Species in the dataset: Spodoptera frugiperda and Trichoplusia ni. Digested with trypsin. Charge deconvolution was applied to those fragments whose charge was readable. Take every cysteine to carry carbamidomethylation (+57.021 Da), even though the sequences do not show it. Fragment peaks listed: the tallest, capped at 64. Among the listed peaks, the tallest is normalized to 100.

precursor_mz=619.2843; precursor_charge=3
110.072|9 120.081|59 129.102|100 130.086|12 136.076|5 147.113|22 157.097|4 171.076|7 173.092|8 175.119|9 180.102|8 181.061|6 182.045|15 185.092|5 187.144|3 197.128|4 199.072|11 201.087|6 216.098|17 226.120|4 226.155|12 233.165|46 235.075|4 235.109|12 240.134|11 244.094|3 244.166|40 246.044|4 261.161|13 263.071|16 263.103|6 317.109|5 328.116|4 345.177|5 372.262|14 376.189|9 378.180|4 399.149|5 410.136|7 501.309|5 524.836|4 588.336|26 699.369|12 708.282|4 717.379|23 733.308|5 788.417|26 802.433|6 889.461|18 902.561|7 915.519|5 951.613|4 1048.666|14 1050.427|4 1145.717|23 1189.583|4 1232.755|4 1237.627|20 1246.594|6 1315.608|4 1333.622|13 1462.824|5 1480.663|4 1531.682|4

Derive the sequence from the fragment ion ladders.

Precursor neutral mass is 1854.831 Da (m/z 619.2843, charge state 3+).

y series, read from the C-terminus, beginning at water plus a proton (19.018):
y1 147.113: +128.095 = K
y2 244.166: +97.053 = P
y3 372.262: +128.096 = K
y4 501.309: +129.047 = E
y5 588.336: +87.027 = S
y6 717.379: +129.043 = E
y7 788.417: +71.038 = A
y8 889.461: +101.044 = T
y 1189.583: +300.122 = a gap consistent with H + Y, or N + W
y 1246.594: +57.011 = G
y 1333.622: +87.028 = S
y 1480.663: +147.041 = M(+15.99)
Step from the final y ion to the whole peptide (MH+): 375.18 = an unread stretch

The b series goes from the N-terminus, and its starting value is a proton (1.007):
b2 261.161: +260.154 = a gap consistent with F + L/I
b3 376.189: +115.028 = D

The steps fix {260.154}DM[+15.9949]SG{300.122}TAESEKPK, where a mass stands for residues that they leave open.

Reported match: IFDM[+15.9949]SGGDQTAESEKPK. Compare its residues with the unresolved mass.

260.154: IF, 260.152 by calculation
300.122: GDQ, 300.107 by calculation
Peptide mass: 1854.831 Da (calculated).

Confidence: 0.98
Matched peaks: 129.10 = y1-H2O, 120.08 = imm. F, 233.17 = a2, 244.17 = y2, 788.42 = y7, 588.34 = y5, 717.38 = y6, 147.11 = y1, 889.46 = y8, 216.10 = int DQ-CO, 263.07 = int DM[+15.9949], 372.26 = y3, 1333.62 = y13, 261.16 = b2, 130.09 = y1-NH3, 235.11 = int FD-CO, 226.16 = y2-H2O, 699.37 = y6-H2O, 376.19 = b3, 173.09 = int TA, 410.14 = int FDM[+15.9949], 263.10 = int FD, 1246.59 = y12, 201.09 = int AE, 345.18 = int SEK, 501.31 = y4, 317.11 = int SGGD, 1189.58 = y11, 235.08 = int M[+15.9949]S, 1480.66 = y14, 1531.68 = y15-CH4SO, 1315.61 = y13-H2O, 1050.43 = b10-H2O, 244.09 = int DQ